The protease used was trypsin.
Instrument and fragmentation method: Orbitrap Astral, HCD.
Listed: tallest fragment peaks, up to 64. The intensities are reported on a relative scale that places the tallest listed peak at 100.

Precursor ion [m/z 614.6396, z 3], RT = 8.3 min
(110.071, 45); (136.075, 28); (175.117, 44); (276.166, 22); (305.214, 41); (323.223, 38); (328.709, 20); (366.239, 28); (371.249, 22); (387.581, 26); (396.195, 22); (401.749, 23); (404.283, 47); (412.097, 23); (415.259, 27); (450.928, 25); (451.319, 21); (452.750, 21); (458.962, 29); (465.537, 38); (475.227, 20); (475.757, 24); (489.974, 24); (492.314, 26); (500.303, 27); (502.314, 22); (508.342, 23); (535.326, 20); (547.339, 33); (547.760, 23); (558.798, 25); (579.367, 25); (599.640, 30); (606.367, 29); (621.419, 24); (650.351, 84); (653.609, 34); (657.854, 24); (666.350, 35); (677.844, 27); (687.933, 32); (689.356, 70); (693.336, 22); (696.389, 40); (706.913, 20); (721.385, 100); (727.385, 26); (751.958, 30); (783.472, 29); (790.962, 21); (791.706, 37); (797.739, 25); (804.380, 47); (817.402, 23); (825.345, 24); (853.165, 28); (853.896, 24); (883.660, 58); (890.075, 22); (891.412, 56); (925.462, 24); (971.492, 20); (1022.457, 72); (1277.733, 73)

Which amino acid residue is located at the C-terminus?
R, arginine.

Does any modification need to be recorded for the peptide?
Yes, this peptide has a TMTpro tag on the N-terminus.

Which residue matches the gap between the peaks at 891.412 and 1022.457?
Peak-to-peak difference 131.045; matches methionine (M), residue mass 131.040.

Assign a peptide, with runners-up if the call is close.
[+304.2071]-VMDAVMSDGNLETR [99%]

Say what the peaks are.
175.12 [y1] | 276.17 [y2] | 305.21 [whole tag] | 404.28 [b1] | 535.33 [b2] | 650.35 [b3] | 689.36 [y6] | 721.39 [b4] | 804.38 [y7] | 891.41 [y8] | 1022.46 [y9]

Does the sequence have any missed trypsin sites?
No missed sites.

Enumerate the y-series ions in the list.
y1, y2, y6, y7, y8 and y9.